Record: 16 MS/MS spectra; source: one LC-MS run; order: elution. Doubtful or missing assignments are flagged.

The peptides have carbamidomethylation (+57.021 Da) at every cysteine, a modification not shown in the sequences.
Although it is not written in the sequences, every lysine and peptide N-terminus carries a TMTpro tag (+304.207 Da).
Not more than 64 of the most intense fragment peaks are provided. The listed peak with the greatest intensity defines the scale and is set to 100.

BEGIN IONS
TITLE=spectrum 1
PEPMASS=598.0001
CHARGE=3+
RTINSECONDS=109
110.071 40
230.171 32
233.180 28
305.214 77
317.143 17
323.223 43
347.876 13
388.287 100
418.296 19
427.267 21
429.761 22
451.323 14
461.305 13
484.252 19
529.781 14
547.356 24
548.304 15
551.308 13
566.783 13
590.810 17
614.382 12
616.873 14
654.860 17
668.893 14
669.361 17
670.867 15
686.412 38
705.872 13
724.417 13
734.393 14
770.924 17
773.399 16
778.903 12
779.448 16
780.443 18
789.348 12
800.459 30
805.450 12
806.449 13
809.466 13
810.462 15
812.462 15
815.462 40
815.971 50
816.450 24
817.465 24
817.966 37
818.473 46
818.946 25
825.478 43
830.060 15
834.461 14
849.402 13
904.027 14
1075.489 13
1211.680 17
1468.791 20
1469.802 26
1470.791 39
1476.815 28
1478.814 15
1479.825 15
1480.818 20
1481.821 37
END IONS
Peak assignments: none made
Matches: unidentified

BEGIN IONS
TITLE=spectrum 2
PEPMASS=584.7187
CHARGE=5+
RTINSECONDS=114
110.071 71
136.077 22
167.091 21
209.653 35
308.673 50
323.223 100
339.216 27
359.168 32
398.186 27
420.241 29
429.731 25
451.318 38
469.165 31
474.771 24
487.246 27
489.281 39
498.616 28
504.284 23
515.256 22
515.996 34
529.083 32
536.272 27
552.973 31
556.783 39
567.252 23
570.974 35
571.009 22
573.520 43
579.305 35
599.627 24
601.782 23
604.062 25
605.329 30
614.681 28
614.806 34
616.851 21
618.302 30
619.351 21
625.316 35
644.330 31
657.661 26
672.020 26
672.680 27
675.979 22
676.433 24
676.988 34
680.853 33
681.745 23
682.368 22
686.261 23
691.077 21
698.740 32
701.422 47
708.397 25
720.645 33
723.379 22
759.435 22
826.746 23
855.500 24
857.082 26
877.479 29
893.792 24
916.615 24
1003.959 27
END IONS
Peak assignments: none made
Matches: not identified

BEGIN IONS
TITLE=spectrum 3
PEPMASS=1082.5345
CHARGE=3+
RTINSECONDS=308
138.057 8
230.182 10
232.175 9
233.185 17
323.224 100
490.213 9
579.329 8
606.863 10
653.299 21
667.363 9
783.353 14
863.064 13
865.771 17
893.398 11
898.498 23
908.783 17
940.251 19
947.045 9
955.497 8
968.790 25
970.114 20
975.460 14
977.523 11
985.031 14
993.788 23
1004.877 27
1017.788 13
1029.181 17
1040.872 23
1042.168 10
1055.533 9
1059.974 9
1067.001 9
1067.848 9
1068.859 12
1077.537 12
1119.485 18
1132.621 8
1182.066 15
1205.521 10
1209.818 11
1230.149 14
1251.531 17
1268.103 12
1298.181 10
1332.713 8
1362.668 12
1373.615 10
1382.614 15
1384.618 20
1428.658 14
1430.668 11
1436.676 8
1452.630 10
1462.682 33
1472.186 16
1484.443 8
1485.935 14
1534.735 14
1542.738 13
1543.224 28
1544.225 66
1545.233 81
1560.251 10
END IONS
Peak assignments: none made
Matches: no reliable match

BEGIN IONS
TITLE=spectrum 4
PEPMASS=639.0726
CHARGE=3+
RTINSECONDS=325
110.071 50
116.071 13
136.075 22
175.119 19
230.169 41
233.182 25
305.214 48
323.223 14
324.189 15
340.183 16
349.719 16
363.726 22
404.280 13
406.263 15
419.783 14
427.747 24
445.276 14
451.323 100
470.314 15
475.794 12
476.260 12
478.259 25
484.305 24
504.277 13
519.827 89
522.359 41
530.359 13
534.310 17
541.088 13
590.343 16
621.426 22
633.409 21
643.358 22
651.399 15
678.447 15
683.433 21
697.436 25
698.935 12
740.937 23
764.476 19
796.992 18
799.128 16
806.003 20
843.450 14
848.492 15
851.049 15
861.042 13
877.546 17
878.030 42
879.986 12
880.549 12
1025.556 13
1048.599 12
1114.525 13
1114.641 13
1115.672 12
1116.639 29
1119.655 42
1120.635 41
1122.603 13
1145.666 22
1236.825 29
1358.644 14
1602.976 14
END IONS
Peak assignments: 451.32 = y1 | 522.36 = y2 | 651.40 = y3 | 764.48 = y4 | 419.78 = b2^2+ | 484.31 = b3^2+ | 519.83 = b4^2+ | 697.44 = b7^2+ | 475.79 = b3-NH3^2+ | 633.41 = precursor-NH3^3+ | 305.21 = cleaved tag
Matches:
#1 KTEALLEAK (good, 90%)
Precursor error: -0.6 ppm; Intensity explained: 29%

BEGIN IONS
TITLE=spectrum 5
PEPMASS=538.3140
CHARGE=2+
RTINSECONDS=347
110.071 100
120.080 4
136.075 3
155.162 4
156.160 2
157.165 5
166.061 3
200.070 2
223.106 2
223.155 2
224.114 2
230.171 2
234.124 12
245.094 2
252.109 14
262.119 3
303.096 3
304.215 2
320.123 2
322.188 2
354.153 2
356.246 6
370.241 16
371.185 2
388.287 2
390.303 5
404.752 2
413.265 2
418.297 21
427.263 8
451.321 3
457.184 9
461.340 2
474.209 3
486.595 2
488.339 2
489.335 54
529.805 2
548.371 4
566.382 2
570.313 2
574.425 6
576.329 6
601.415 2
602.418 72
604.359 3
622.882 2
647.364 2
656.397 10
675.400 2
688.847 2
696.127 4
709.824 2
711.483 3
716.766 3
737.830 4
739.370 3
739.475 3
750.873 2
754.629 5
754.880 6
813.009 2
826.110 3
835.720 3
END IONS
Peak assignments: 223.11 = y2 | 474.21 = y4 | 418.30 = b1 | 489.34 = b2 | 602.42 = b3 | 739.48 = b4 | 370.24 = b4^2+ | 427.26 = b5^2+ | 320.12 = y3-NH3 | 457.18 = y4-NH3 | 390.30 = a1 | 461.34 = a2 | 574.43 = a3 | 711.48 = a4 | 529.81 = precursor-NH3^2+ | 224.11 = HN-CO internal | 234.12 = NF-CO internal | 252.11 = HN internal | 262.12 = NF internal | 322.19 = ALH internal | 110.07 = immonium H | 120.08 = immonium F
Matches:
#1 LALHNFG (speculative, 30%)

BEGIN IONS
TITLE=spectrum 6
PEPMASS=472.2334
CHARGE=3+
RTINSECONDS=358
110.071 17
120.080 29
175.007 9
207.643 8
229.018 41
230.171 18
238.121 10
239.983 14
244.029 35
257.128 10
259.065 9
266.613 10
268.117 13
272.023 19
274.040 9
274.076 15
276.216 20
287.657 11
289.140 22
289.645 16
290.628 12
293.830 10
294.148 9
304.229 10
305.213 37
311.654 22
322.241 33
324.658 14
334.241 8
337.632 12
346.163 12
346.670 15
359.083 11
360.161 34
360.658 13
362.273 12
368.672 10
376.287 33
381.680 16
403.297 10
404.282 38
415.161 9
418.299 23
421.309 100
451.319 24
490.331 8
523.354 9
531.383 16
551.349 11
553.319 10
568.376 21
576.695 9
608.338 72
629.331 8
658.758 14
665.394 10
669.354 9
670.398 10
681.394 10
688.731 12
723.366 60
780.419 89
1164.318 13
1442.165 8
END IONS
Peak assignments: none made
Matches: no confident match

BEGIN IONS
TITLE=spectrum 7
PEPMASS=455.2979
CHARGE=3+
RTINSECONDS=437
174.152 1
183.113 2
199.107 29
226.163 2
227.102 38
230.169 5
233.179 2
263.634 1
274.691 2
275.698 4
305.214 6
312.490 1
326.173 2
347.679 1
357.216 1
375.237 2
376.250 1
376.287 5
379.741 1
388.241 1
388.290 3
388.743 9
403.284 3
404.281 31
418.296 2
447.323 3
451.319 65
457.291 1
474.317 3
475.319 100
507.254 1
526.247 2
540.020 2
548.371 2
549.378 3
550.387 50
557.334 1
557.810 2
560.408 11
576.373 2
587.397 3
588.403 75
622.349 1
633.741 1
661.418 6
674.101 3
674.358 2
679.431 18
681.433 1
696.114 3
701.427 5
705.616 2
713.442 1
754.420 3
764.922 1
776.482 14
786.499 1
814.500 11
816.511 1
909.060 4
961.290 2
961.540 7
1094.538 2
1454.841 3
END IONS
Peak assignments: 451.32 = y1 | 226.16 = y1^2+ | 550.39 = y2 | 275.70 = y2^2+ | 679.43 = y3 | 776.48 = y4 | 388.74 = y4^2+ | 404.28 = b1 | 475.32 = b2 | 588.40 = b3 | 814.50 = b5 | 661.42 = y3-H2O | 379.74 = y4-H2O^2+ | 376.29 = a1 | 447.32 = a2 | 560.41 = a3 | 786.50 = a5 | 199.11 = PE-CO internal | 227.10 = PE internal | 326.17 = PEV internal | 305.21 = cleaved tag
Matches:
#1 VAIPEVK (good, 90%)
Precursor error: -1.0 ppm; Intensity explained: 84%

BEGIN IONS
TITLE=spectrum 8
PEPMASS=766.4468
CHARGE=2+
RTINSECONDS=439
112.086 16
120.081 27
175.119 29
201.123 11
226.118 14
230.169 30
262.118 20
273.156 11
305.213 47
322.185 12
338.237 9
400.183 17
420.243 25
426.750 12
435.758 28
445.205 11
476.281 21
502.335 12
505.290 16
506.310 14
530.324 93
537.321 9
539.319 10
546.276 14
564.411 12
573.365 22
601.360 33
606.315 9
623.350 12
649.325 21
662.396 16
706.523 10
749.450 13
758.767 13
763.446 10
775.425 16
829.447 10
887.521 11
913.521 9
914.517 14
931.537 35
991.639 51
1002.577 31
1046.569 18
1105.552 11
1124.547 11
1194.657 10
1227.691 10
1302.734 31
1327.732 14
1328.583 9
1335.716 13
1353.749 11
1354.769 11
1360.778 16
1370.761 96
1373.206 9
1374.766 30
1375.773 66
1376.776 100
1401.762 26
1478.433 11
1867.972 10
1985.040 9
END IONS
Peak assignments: none made
Matches: unassigned

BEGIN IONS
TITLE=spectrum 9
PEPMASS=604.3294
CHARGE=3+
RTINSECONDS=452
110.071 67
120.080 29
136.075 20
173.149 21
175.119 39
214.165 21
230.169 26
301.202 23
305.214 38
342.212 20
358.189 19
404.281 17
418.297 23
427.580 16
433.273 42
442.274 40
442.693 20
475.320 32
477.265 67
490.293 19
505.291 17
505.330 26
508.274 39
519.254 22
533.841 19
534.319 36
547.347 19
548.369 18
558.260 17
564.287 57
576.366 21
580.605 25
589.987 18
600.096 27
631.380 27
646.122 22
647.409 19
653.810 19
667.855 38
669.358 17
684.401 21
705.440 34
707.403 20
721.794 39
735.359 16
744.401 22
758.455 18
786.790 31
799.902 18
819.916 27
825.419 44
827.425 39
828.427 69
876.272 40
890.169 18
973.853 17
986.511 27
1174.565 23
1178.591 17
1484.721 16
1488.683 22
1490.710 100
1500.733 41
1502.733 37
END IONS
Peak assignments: none made
Matches: not identified

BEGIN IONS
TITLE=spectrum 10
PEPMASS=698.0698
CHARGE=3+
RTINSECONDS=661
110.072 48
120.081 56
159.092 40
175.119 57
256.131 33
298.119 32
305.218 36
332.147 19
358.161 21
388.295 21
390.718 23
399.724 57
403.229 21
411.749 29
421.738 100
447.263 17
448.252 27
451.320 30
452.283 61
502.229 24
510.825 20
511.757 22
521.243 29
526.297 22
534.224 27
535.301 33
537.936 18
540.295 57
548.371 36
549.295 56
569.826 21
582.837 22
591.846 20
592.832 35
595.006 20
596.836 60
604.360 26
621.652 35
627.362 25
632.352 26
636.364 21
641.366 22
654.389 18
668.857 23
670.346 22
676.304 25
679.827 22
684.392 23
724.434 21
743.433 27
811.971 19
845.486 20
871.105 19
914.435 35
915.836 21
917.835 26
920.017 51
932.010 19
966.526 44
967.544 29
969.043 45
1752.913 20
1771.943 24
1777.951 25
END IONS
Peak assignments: none made
Matches: no confident match

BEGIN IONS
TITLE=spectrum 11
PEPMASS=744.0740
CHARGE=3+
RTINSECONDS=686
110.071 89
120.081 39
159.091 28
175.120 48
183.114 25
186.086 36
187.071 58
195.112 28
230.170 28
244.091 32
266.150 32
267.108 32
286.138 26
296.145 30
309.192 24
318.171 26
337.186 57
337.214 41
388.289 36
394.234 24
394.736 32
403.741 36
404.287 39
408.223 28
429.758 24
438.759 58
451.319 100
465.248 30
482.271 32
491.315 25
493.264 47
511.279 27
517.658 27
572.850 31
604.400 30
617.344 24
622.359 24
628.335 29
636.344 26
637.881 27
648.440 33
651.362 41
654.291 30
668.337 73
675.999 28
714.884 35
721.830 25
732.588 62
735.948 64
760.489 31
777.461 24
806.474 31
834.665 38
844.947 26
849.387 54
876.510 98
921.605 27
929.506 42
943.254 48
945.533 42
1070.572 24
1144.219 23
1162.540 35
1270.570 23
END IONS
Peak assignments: none made
Matches: unknown

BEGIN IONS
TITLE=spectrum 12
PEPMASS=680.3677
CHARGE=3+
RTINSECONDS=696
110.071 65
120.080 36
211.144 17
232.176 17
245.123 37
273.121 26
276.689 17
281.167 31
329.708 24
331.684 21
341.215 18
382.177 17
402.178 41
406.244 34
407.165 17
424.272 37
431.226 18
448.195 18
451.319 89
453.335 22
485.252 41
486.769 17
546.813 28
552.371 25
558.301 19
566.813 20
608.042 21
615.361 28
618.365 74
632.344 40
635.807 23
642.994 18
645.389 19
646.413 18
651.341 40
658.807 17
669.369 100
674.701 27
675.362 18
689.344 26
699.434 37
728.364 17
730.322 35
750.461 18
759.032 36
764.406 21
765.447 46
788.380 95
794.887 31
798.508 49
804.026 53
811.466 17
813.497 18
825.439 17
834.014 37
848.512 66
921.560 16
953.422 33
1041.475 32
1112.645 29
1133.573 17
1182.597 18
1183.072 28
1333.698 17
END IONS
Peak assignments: none made
Matches: unknown

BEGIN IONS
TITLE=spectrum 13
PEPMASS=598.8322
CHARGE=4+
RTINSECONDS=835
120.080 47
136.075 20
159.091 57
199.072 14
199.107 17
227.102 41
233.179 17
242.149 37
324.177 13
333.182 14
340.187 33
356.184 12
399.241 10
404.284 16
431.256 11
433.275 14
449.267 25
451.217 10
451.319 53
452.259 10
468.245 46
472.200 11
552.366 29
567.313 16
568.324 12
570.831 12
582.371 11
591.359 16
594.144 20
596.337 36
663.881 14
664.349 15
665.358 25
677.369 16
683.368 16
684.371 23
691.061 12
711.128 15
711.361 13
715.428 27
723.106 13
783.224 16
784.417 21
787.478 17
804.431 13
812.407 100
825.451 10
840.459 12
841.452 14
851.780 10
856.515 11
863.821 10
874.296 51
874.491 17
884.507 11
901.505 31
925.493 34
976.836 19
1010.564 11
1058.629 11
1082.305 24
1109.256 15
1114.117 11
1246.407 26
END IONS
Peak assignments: 451.32 = y1 | 552.37 = y2 | 715.43 = y3 | 901.51 = y4 | 449.27 = b2 | 596.34 = b3 | 683.37 = b4 | 812.41 = b5 | 925.49 = b6 | 677.37 = y8-NH3^2+ | 431.26 = b2-H2O | 665.36 = b4-H2O | 784.42 = a5 | 340.19 = EIP internal | 468.25 = PELQ internal | 567.31 = PELQV internal | 120.08 = immonium F | 136.08 = immonium Y | 159.09 = immonium W
Matches:
#1 GSFSEIPELQVWYTK (firm, 98%)
Precursor error: +1.1 ppm; Intensity explained: 47%

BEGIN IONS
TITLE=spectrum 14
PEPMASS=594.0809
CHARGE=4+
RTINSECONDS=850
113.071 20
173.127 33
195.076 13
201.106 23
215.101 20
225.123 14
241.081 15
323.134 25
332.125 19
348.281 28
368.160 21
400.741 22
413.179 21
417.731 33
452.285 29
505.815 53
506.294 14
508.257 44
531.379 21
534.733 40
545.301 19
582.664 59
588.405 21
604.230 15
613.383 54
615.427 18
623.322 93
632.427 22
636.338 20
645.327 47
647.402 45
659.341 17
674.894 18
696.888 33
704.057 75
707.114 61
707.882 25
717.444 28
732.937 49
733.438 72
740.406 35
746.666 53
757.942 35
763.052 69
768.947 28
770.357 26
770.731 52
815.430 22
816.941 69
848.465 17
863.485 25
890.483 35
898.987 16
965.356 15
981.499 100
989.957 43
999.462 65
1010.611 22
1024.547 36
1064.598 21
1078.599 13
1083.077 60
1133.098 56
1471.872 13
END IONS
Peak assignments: none made
Matches: unknown

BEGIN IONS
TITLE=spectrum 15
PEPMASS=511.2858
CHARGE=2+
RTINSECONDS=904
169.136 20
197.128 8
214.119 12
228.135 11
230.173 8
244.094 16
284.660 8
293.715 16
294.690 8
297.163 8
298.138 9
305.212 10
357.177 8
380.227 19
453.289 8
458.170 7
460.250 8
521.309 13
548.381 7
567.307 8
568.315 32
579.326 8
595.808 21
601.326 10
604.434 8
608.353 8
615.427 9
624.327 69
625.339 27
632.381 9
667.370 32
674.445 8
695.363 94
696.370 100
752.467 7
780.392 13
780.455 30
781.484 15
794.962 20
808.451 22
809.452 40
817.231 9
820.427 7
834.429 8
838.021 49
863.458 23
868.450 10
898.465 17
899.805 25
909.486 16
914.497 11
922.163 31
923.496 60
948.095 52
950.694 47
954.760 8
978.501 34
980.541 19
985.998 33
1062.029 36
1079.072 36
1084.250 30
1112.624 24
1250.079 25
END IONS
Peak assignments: none made
Matches: no peptide assigned

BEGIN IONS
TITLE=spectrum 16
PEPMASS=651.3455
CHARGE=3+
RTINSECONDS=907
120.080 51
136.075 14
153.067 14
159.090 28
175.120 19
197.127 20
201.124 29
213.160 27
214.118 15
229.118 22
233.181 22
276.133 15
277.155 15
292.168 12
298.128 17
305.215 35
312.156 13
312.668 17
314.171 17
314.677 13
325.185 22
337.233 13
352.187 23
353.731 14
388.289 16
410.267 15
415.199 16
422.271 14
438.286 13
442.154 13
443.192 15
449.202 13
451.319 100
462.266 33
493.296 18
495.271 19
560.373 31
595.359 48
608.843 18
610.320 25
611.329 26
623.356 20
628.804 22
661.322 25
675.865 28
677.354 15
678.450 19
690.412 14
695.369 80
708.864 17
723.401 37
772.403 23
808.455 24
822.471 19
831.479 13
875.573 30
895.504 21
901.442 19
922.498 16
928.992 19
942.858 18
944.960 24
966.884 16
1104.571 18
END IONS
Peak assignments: none made
Matches: no reliable match

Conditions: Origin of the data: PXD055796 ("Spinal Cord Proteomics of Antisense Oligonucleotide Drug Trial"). Species: Homo sapiens. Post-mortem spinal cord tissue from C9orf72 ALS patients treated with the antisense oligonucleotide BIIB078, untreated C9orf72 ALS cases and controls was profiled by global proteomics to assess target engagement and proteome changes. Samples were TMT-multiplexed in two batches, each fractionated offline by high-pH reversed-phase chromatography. Conditions of this sample: run type: fraction series; material: spinal cord tissue; extract: high-pH reversed-phase peptide fraction; fraction: 06. Digest: trypsin. Precursors were fragmented using HCD; instrument: Orbitrap Astral.